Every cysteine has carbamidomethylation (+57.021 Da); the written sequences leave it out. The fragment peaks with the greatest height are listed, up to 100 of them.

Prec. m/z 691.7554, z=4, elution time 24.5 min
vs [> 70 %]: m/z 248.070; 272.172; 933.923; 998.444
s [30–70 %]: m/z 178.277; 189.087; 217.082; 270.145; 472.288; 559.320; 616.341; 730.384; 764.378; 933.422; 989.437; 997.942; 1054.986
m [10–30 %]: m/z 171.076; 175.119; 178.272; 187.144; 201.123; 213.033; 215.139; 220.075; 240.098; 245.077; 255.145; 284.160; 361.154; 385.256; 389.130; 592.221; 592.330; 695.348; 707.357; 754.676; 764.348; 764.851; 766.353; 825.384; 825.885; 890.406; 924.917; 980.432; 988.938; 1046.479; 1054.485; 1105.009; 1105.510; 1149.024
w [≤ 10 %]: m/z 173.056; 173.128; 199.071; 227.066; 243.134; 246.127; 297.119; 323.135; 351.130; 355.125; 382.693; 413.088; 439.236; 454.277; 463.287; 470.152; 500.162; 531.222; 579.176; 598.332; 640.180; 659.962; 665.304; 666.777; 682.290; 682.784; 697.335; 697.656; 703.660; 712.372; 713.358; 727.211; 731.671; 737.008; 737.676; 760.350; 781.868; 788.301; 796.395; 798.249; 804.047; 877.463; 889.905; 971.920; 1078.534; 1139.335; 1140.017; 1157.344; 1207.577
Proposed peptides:
1. SEGDEGQADEDEQQDDDM(ox)NGSSLPR with an aluminium ion in place of three protons (+23.958 Da); the site is not settled: 90%
From protein: DNA replication licensing factor MCM6 (MCM6, P53091)
Taxon: Saccharomyces cerevisiae
Measured neutral mass: 2762.992 Da
Marked peaks: y1 at 175.119, a2 at 189.087, b2-18 at 199.071, b2 at 217.082, y2-17 at 255.145, y2 at 272.172, y3 at 385.256, b4 at 389.130, y4-18 at 454.277, y4 at 472.288, y5 at 559.320, y6-18 at 598.332, y6 at 616.341, y12-18^2 at 666.777, y7-18 at 712.372, y7-17 at 713.358, b7 at 727.211, y7 at 730.384, b8 at 798.249, b11-18 at 1139.335, b11 at 1157.344

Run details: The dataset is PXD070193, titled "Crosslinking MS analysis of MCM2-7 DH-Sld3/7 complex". Species of origin: Saccharomyces cerevisiae. Experimental condition: run type: fraction series; material: purified MCM2-7 double hexamer-Sld3/Sld7 protein complex; treatment: BS3 crosslinking; dose: 5 mM BS3; extract: tryptic peptides, size exclusion enriched crosslinked peptides; fraction: SEC fraction 9. The protease here was trypsin. Analysis was carried out on Orbitrap Fusion Lumos.